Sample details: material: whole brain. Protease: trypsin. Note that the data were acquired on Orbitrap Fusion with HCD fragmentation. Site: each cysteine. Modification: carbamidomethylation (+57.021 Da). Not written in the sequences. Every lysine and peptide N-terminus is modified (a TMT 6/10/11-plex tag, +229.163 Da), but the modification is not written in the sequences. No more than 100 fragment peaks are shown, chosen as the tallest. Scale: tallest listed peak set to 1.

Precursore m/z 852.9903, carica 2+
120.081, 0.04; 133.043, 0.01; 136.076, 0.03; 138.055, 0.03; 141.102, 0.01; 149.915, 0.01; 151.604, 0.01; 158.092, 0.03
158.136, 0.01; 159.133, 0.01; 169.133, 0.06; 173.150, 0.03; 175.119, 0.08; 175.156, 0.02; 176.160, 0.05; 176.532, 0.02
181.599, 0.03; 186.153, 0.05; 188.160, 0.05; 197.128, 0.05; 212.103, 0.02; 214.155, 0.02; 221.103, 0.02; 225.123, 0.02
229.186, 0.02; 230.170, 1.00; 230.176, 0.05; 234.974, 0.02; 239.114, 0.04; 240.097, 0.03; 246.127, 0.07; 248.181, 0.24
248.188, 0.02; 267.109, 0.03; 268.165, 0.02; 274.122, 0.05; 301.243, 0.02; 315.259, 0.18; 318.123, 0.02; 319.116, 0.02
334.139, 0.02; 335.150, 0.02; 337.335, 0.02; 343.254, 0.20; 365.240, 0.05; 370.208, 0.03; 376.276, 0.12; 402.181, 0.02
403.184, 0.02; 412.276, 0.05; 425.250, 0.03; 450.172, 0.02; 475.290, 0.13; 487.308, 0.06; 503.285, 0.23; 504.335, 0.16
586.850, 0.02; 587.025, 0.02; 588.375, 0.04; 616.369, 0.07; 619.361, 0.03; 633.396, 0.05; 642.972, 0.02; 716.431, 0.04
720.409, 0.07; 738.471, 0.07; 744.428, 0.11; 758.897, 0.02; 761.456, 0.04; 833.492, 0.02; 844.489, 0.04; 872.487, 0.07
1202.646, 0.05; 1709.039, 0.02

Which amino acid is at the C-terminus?
Lysine, i.e. K.

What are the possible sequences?
- LCLQQITDQK (0.99)

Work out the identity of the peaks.
imm. C(cam): 133.043
intact tag: 230.170
a(1): 315.259
b(1): 343.254
internal LQQ: 370.208
y(1): 376.276
internal CLQ: 402.181
a(2): 475.290
y(2)-NH3: 487.308
b(2): 503.285
y(2): 504.335
a(3): 588.375
b(3): 616.369
y(3): 619.361
a(4): 716.431
y(4): 720.409
b(4): 744.428
y(5): 833.492
a(5): 844.489
b(5): 872.487

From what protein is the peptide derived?
Leucine-rich repeat-containing protein 49 (Lrrc49, F7FG58), residues 743 to 752.

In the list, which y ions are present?
y1, y2, y3, y4 and y5.

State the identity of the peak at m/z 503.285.
Assignment for m/z 503.285: b(2), i.e. the first 2 residues (LC), charge 1+.

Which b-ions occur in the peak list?
b1, b2, b3, b4 and b5.